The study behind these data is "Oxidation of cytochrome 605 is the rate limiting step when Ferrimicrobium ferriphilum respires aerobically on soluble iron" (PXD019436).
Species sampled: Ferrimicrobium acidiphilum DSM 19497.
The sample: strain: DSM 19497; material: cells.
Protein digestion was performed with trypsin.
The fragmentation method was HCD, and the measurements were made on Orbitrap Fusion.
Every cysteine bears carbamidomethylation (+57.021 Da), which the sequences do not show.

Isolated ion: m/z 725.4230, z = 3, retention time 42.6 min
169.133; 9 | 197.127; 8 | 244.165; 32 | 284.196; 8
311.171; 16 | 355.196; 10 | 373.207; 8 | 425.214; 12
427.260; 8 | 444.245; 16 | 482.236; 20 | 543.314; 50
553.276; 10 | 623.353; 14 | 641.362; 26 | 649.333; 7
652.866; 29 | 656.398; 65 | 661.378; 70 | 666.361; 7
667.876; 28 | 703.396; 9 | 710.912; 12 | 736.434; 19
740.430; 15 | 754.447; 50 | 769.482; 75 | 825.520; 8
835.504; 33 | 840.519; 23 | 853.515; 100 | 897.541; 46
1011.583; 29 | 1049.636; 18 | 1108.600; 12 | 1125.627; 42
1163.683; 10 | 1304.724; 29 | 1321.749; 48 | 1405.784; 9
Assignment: LGLAGTQIVPVNNGALIVAEPK - firm, 99%
Mass error: +0.1 ppm | Bond coverage: 14 of 21 | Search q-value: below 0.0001 | Protein match: Uncharacterized protein (FEAC_30370, A0A0D8FPM5) | Protein positions: 397-418 | Organism: Ferrimicrobium acidiphilum | Measured neutral mass: 2173.247 Da | Order not shown by the fragments: L1-L3, A4-Q7, P10-V11, P21-K22
Marked peaks: 169.13 is int VP-CO | 197.13 is int VP | 244.17 is y2 | 284.20 is b3 | 311.17 is int PVN | 355.20 is y3-H2O | 373.21 is y3 | 425.21 is int PVNN | 444.25 is y4 | 482.24 is int PVNNG | 543.31 is y5 | 553.28 is int PVNNGA | 623.35 is b7-H2O | 641.36 is b7 | 652.87 is y13-NH3²⁺ | 656.40 is y6 | 661.38 is y13²⁺ | 710.91 is y14²⁺ | 736.43 is b8-H2O | 754.45 is b8 | 769.48 is y7 | 825.52 is a9 | 835.50 is b9-H2O | 840.52 is y8 | 853.52 is b9 | 897.54 is y9 | 1011.58 is y10 | 1049.64 is b11 | 1108.60 is y11-NH3 | 1125.63 is y11 | 1163.68 is b12 | 1304.72 is y13-NH3 | 1321.75 is y13 | 1405.78 is b15